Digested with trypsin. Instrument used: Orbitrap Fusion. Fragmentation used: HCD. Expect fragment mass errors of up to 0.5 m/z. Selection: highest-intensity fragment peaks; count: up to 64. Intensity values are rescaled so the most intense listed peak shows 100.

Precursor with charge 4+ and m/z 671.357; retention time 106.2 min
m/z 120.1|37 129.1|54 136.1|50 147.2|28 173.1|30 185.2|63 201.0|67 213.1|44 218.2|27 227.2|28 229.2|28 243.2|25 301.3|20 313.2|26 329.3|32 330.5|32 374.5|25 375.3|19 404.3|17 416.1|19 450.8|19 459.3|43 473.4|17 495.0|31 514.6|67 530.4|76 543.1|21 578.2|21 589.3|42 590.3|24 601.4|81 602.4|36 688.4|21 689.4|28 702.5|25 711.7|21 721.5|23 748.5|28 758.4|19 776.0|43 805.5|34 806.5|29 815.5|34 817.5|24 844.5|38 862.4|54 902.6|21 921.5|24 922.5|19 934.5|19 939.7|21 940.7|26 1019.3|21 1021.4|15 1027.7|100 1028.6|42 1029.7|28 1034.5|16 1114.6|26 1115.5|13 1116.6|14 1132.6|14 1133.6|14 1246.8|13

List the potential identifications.
EPHGWVVDLVNKFGELGGFAAIQAK [0.99]

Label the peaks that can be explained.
[(120.1, "imm. F"), (129.1, "y1-18"), (147.2, "y1"), (218.2, "y2"), (227.2, "b2"), (301.3, "y6(2+)"), (329.3, "y3-17"), (459.3, "y4"), (530.4, "y5"), (589.3, "b5-18"), (601.4, "y6"), (602.4, "y6 13C"), (748.5, "y7"), (776.0, "y15(2+)"), (805.5, "y8"), (844.5, "y9-18"), (862.4, "y9"), (939.7, "y18(2+) or b17(2+)"), (1114.6, "b10-18"), (1115.5, "b10-18 13C"), (1132.6, "b10"), (1246.8, "b11")]